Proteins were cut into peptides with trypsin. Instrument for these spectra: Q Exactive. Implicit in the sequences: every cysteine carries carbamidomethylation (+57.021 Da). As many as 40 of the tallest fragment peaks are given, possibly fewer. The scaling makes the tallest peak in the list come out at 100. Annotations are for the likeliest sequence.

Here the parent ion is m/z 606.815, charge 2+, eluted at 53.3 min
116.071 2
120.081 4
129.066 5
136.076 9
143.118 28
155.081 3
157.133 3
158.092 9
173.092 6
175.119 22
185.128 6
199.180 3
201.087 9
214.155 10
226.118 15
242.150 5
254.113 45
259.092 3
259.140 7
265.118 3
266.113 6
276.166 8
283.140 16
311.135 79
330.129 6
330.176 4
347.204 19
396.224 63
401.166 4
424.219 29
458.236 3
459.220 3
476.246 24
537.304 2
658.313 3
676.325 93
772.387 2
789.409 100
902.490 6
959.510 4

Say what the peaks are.
y1 +R at 175.119, y2 +T at 276.166, y3 +A at 347.204, y4 +E at 476.246, y6 +AE at 676.325, y7 +I at 789.409, y8 +I at 902.490, y9 +G at 959.510, b3 +[-17.0265]-QAA at 254.113, b4 +G at 311.135, b5 +I at 424.219, b6 +I at 537.304, y1-NH3 at 158.092, y2-NH3 at 259.140, y3-NH3 at 330.176, y4-H2O at 458.236, y4-NH3 at 459.220, y6-H2O at 658.313, y7-NH3 at 772.387, a2 at 155.081, a3 at 226.118, a4 at 283.140, a5 at 396.224, int(AG) at 129.066, int(IA-CO) at 157.133, int(AT) at 173.092, int(IA) at 185.128, int(AE) at 201.087, int(AGI) at 242.150, int(EE) at 259.092, int(AEE) at 330.129, int(AEEA) at 401.166

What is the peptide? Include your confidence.
1) [-17.0265]-QAAGIIAEEATR: near certain, 99%